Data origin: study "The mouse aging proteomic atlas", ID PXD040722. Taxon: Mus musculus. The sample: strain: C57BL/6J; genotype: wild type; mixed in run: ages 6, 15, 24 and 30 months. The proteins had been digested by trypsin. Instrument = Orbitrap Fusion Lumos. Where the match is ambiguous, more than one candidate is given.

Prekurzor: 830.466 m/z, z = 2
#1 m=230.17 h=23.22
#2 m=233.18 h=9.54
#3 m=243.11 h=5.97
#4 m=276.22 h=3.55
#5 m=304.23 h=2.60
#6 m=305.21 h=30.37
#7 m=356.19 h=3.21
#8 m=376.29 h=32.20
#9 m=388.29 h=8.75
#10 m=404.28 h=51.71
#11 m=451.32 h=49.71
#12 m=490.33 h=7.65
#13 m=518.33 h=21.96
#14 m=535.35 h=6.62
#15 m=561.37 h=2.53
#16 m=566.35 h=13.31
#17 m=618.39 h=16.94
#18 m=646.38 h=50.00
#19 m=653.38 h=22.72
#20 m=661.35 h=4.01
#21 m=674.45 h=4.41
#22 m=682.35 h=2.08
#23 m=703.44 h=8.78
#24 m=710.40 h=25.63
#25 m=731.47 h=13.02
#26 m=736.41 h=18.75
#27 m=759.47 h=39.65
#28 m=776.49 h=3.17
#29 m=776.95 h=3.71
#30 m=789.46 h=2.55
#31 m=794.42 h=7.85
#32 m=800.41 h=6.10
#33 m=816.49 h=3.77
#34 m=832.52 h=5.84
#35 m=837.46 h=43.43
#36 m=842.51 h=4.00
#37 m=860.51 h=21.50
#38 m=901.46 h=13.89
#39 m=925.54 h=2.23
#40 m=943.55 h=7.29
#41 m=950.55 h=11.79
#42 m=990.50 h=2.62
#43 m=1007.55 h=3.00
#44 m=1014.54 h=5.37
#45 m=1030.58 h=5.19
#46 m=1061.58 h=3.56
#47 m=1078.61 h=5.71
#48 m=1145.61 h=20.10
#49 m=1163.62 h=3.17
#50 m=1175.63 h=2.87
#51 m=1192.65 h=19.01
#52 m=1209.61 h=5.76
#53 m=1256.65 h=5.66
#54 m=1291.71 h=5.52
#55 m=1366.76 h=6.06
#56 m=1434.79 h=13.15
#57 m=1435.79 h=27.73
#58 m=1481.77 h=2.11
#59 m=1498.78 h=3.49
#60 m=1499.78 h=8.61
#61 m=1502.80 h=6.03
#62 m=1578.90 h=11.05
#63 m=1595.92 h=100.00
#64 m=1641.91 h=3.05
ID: [+304.2071]-VNQITM[+15.9949]SDK[+304.2071] (prob. 0.99)
Mods: a TMTpro tag on the N-terminus, oxidation on M6 and a TMTpro tag on K9 | Formula: C58[13C]14H124N14[15N]4O23S | Calculated mass: 1658.9159 Da | Share of listed intensity explained: 63% | Protein: Nebulin (Neb, A0A571BF58) | Taxon: Mus musculus | Precursor neutral mass: 1658.917 Da | Order not fixed by the main ion series: none
Identified fragments:
#1 m=230.17 h=23.22 ?
#2 m=233.18 h=9.54 ?
#3 m=243.11 h=5.97 internal NQ
#4 m=276.22 h=3.55 ?
#5 m=304.23 h=2.60 ?
#6 m=305.21 h=30.37 tag ion
#7 m=356.19 h=3.21 internal NQI
#8 m=376.29 h=32.20 a1
#9 m=388.29 h=8.75 ?
#10 m=404.28 h=51.71 b1
#11 m=451.32 h=49.71 y1
#12 m=490.33 h=7.65 a2
#13 m=518.33 h=21.96 b2
#14 m=535.35 h=6.62 ?
#15 m=561.37 h=2.53 ?
#16 m=566.35 h=13.31 y2
#17 m=618.39 h=16.94 a3
#18 m=646.38 h=50.00 b3
#19 m=653.38 h=22.72 y3
#20 m=661.35 h=4.01 ?
#21 m=674.45 h=4.41 ?
#22 m=682.35 h=2.08 ?
#23 m=703.44 h=8.78 ?
#24 m=710.40 h=25.63 ?
#25 m=731.47 h=13.02 a4
#26 m=736.41 h=18.75 y4-CH4SO
#27 m=759.47 h=39.65 b4
#28 m=776.49 h=3.17 ?
#29 m=776.95 h=3.71 ?
#30 m=789.46 h=2.55 ?
#31 m=794.42 h=7.85 ?
#32 m=800.41 h=6.10 y4
#33 m=816.49 h=3.77 ?
#34 m=832.52 h=5.84 a5
#35 m=837.46 h=43.43 y5-CH4SO
#36 m=842.51 h=4.00 b5-H2O
#37 m=860.51 h=21.50 b5
#38 m=901.46 h=13.89 y5
#39 m=925.54 h=2.23 ?
#40 m=943.55 h=7.29 b6-CH4SO
#41 m=950.55 h=11.79 y6-CH4SO
#42 m=990.50 h=2.62 ?
#43 m=1007.55 h=3.00 b6
#44 m=1014.54 h=5.37 y6
#45 m=1030.58 h=5.19 b7-CH4SO
#46 m=1061.58 h=3.56 ?
#47 m=1078.61 h=5.71 y7-CH4SO
#48 m=1145.61 h=20.10 b8-CH4SO
#49 m=1163.62 h=3.17 ?
#50 m=1175.63 h=2.87 ?
#51 m=1192.65 h=19.01 y8-CH4SO
#52 m=1209.61 h=5.76 b8
#53 m=1256.65 h=5.66 y8
#54 m=1291.71 h=5.52 ?
#55 m=1366.76 h=6.06 ?
#56 m=1434.79 h=13.15 ?
#57 m=1435.79 h=27.73 ?
#58 m=1481.77 h=2.11 ?
#59 m=1498.78 h=3.49 ?
#60 m=1499.78 h=8.61 ?
#61 m=1502.80 h=6.03 ?
#62 m=1578.90 h=11.05 ?
#63 m=1595.92 h=100.00 ?
#64 m=1641.91 h=3.05 ?